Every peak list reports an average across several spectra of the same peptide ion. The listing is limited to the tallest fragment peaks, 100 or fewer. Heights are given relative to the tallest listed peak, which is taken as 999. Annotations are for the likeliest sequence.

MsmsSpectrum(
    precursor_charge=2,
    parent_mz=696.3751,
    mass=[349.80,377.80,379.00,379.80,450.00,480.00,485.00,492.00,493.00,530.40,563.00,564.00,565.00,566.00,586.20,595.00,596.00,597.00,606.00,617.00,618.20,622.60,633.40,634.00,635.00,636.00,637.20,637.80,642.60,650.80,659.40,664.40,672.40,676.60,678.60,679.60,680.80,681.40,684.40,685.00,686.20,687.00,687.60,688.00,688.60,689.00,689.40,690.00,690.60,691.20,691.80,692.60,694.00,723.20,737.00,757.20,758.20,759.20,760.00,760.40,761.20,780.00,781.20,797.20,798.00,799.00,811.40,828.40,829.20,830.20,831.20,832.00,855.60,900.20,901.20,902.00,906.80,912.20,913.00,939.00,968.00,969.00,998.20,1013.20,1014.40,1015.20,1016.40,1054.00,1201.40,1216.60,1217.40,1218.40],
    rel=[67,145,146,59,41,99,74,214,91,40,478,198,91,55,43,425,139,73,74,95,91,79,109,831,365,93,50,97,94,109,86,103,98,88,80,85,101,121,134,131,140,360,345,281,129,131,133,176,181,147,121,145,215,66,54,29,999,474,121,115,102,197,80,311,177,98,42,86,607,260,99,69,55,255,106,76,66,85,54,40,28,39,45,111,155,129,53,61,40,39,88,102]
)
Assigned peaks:
m/z 379.00: y3 +GFR
m/z 480.00: y4 +T
m/z 595.00: y5 +D
m/z 758.20: y6 +Y
m/z 829.20: y7 +A
m/z 900.20: y8 +A
m/z 492.00: b4
m/z 563.00: b5 +A
m/z 634.00: b6 +A
m/z 797.20: b7 +Y
m/z 912.20: b8 +D
m/z 1013.20: b9 +T
m/z 1217.40: b11 +GF
m/z 687.00: p-H2O++
m/z 493.00: b4 iso1
m/z 564.00: b5 iso1
m/z 596.00: y5 iso1
m/z 635.00: b6 iso1
m/z 759.20: y6 iso1
m/z 830.20: y7 iso1
m/z 901.20: y8 iso1
Peptide candidates: {"HILKAAYDTGFR": 0.90}
Molecular formula: C64H98N18O17 | Order not fixed by the main ion series: H1-K4, G10-F11

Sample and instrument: The sample derives from Danio rerio. Fragmentation: CID. Low-resolution MS/MS; allow 0.5 m/z on fragment masses.